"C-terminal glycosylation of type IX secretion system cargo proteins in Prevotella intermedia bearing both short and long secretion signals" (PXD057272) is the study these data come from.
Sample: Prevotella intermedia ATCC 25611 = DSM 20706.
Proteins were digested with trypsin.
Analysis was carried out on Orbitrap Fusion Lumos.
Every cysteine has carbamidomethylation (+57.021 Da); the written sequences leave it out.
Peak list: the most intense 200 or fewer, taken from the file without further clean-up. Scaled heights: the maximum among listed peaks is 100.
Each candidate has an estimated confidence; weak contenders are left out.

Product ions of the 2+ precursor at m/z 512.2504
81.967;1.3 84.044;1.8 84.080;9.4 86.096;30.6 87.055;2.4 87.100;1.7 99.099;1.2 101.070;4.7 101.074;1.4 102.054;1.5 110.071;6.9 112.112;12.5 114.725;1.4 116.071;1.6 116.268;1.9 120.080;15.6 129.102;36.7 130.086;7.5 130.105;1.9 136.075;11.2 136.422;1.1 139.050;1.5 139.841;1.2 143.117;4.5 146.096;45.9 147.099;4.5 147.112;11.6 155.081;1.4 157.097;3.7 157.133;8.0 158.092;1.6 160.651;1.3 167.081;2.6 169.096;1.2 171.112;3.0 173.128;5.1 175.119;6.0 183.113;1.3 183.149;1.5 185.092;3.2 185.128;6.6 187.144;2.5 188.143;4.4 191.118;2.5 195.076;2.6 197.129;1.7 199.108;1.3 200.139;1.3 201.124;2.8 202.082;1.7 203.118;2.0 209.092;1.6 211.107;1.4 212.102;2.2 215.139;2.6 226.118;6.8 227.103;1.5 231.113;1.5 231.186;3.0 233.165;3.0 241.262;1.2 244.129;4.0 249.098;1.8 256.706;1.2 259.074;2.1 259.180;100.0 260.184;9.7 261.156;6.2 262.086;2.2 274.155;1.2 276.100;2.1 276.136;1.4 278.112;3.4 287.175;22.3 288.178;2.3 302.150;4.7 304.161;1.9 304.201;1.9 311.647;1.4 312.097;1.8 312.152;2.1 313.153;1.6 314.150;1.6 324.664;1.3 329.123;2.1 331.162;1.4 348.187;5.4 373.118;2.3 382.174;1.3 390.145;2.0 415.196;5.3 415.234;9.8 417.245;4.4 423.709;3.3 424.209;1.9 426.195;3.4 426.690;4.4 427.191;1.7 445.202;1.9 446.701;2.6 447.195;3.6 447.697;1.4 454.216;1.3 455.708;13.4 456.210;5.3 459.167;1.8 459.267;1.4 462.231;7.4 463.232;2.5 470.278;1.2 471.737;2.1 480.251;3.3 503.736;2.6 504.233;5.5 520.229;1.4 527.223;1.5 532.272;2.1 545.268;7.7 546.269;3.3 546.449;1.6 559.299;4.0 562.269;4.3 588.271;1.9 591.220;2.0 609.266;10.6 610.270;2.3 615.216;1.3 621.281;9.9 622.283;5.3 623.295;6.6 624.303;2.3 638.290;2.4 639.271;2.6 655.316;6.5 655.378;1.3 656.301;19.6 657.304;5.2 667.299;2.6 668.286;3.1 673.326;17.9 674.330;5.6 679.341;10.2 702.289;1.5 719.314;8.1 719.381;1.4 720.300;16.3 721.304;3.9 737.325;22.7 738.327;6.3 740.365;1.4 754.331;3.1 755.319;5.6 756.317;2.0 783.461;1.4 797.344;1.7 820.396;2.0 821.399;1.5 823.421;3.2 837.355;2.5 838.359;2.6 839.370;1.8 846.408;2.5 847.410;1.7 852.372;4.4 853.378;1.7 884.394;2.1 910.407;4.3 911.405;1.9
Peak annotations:
147.112	y1
261.156	y2
348.187	y3
462.231	y4
609.266	y5
737.325	y6
884.394	y7
287.175	b2
415.234	b3
562.269	b4
129.102	y1-H2O
130.086	y1-NH3
244.129	y2-NH3
331.162	y3-NH3
445.202	y4-NH3
545.268	y5-CH4SO
673.326	y6-CH4SO
719.314	y6-H2O
720.300	y6-NH3
820.396	y7-CH4SO
112.112	a1
259.180	a2
480.251	parent-CH4SO++
503.736	parent-NH3++
202.082	int. NS
262.086	int. M(+15.99)N
276.100	int. QM(+15.99)
276.136	int. FQ
390.145	int. QM(+15.99)N
84.044	immonium Q-NH3
84.080	immonium K-NH3
86.096	immonium L/I
87.055	immonium N
101.070	immonium Q
120.080	immonium F
87.100	immonium L/I iso1
130.105	y1-H2O iso1
260.184	a2 iso1
288.178	b2 iso1
463.232	y4 iso1
546.269	y5-CH4SO iso1
610.270	y5 iso1
674.330	y6-CH4SO iso1
721.304	y6-NH3 iso1
738.327	y6 iso1
821.399	y7-CH4SO iso1
Peptide call: (+26.02)-LFQM(+15.99)NSNK (leaning)
Neutral mass: 1022.486 Da